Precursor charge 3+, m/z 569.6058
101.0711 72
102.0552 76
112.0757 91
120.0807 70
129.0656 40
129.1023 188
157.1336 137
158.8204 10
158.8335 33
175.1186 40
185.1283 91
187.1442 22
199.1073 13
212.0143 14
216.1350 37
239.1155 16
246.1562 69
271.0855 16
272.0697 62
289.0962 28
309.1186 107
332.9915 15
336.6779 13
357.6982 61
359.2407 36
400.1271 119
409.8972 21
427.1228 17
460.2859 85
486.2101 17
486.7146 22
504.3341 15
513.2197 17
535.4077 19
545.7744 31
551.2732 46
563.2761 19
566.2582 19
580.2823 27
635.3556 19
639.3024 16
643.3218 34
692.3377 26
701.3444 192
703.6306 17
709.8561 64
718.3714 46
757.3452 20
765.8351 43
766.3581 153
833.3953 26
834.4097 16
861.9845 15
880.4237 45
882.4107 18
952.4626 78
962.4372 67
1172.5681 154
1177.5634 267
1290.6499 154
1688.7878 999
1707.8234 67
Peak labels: 101.0711 = a1, 102.0552 = immonium E, 175.1186 = y1, 246.1562 = y2, 271.0855 = b2-H2O, 272.0697 = b2-NH3, 289.0962 = b2, 359.2407 = y3, 400.1271 = b3-NH3, 460.2859 = y4, 486.2101 = b8-H2O^2, 486.7146 = b8-NH3^2, 513.2197 = b4-NH3, 545.7744 = y9^2, 580.2823 = y10-H2O^2, 701.3444 = y6-NH3, 709.8561 = y12^2, 718.3714 = y6, 833.3953 = y7, 962.4372 = y8, 1177.5634 = y10, 1290.6499 = y11
Interpretation: QC(cam)QISKEDEETLAR
Assignment confidence: 99%
Other possibilities: -
Formula: C68H115N21O28S; Precursor error: +0.9 ppm; Share of listed intensity explained: 35%; Backbone bonds with an ion: 11 of 13; Protein match: CWF19-like protein 1 (CWF19L1, Q69YN2); Taxon: Homo sapiens; Measured neutral mass: 1705.796 Da; Order not shown by the fragments: Q1-C2

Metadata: The analysed material came from Homo sapiens. Sample conditions: strain: HCT116; material: cells; treatment: DSP crosslinking; extract: immunoprecipitation, on-bead tryptic digest. Proteins were cut into peptides with trypsin. Source instrument: Q Exactive Plus. Fragments with a clear isotope pattern were recalculated as singly charged ions.